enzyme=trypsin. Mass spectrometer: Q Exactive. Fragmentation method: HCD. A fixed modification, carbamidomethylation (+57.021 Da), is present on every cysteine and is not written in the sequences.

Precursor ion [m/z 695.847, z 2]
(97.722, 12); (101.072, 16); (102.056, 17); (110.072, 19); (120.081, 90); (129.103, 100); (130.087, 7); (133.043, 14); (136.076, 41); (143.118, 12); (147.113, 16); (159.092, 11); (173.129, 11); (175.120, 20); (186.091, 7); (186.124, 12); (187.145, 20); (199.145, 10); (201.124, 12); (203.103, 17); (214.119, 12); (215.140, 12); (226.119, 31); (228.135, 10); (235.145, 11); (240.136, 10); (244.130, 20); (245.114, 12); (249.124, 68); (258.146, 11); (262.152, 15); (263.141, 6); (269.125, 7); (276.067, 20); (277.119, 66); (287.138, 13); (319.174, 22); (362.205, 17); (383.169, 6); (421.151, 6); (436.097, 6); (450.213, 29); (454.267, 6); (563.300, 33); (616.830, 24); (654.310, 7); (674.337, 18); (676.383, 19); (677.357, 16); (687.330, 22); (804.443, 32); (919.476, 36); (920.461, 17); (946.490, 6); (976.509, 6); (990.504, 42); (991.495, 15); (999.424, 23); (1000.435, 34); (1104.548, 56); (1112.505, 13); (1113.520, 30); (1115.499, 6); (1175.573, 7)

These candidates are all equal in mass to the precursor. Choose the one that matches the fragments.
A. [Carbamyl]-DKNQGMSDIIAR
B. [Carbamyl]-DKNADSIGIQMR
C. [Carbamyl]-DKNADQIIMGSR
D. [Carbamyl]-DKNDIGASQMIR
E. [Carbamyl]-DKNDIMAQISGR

Selected: C, [Carbamyl]-DKNADQIIMGSR.

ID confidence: 85%
Labelled peaks: 101.072 immonium Q, 175.120 y1, 262.152 y2, 269.125 b2-H2O, 287.138 b2, 319.174 y3, 383.169 b3-H2O, 450.213 y4, 563.300 y5, 616.830 y11++, 676.383 y6, 687.330 prec-NH3++, 804.443 y7, 919.476 y8, 990.504 y9, 1104.548 y10, 1112.505 b10-NH3